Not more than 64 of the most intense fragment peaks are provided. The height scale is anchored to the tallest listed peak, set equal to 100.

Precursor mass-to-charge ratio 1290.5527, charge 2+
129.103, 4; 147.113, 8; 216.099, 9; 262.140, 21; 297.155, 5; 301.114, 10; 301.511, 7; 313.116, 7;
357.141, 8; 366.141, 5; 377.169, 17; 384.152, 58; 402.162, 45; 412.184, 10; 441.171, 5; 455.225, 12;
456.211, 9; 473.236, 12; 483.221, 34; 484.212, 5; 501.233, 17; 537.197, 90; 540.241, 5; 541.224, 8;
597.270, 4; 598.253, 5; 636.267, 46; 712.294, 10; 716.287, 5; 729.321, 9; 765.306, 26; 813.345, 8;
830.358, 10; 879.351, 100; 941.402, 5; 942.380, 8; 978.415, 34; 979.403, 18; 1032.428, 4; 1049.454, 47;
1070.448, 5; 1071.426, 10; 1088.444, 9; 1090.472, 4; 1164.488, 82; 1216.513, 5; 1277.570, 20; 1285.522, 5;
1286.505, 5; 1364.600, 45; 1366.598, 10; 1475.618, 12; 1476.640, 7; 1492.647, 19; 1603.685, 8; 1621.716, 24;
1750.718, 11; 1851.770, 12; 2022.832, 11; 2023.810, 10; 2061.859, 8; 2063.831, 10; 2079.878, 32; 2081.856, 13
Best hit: ADNTVGGNTEEQSIDAVNEVC[+57.0215]DDK
How sure: 0.99
Runners-up: nothing close
Mods: carbamidomethylation on C21
Theoretical neutral mass: 2579.0929 Da
Precursor error: -0.8 ppm
Backbone bonds with an ion: 20 of 23
Measured neutral mass: 2579.091 Da
Fragment matches: 147.11 y1; 262.14 y2; 377.17 y3; 537.20 y4; 636.27 y5; 765.31 y6; 879.35 y7; 978.42 y8; 1049.45 y9; 1164.49 y10; 1277.57 y11; 1364.60 y12; 1492.65 y13; 1621.72 y14; 1750.72 y15; 1851.77 y16; 2022.83 y18; 2079.88 y19; 301.11 b3; 402.16 b4; 501.23 b5; 729.32 b8; 830.36 b9; 1088.44 b11; 1216.51 b12; 129.10 y1-H2O; 1032.43 y9-NH3; 1475.62 y13-NH3; 1603.69 y14-H2O; 2061.86 y19-H2O; 384.15 b4-H2O; 483.22 b5-H2O; 484.21 b5-NH3; 540.24 b6-H2O; 541.22 b6-NH3; 597.27 b7-H2O; 598.25 b7-NH3; 712.29 b8-NH3; 813.35 b9-NH3; 941.40 b10-H2O; 942.38 b10-NH3; 1070.45 b11-H2O; 1071.43 b11-NH3; 1285.52 b13-H2O; 1286.51 b13-NH3; 473.24 a5; 216.10 internal NT

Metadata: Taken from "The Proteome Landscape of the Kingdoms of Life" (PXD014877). The protease used was trypsin. Instrument: Q Exactive (fragmentation by HCD).